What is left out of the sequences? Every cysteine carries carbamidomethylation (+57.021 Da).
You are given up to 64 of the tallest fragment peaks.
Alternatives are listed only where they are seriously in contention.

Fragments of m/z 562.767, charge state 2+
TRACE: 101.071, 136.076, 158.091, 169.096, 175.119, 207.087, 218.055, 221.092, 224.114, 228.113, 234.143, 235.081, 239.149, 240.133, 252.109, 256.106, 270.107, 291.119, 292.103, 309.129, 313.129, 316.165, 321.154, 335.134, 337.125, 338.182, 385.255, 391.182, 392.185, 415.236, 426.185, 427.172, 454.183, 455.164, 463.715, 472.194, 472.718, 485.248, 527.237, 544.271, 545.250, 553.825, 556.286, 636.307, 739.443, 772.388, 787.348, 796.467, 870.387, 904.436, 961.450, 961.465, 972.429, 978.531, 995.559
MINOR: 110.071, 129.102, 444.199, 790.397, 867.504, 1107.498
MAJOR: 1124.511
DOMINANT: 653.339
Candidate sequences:
1) YGNHPAFYR | 99%
Mods: none
Chemical formula: C53H69N15O13
Calculated monoisotopic mass: 1123.5199 Da
Intensity explained: 62%
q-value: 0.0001
Observed mass: 1123.519 Da
Stretches of unproven order: none
Matched peaks: 110.071 -> imm H | 136.076 -> imm Y | 158.091 -> y1-NH3 | 169.096 -> int(PA) | 175.119 -> y1 | 221.092 -> b2 | 224.114 -> int(NH-CO) | 252.109 -> int(NH) | 309.129 -> int(GNH) | 316.165 -> int(PAF) | 321.154 -> y2-NH3 | 335.134 -> b3 | 338.182 -> y2 | 444.199 -> a4 | 454.183 -> b4-H2O | 455.164 -> b4-NH3 | 472.194 -> b4 | 472.718 -> y8-NH3++ | 485.248 -> y3 | 556.286 -> y4 | 636.307 -> y5-NH3 | 653.339 -> y5 | 787.348 -> b7 | 790.397 -> y6 | 904.436 -> y7 | 961.465 -> y8

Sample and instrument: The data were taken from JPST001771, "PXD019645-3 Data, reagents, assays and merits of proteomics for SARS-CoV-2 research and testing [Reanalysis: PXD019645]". Experimental condition: material: cells. Protease for the digest: trypsin. Instrument: Orbitrap Fusion Lumos.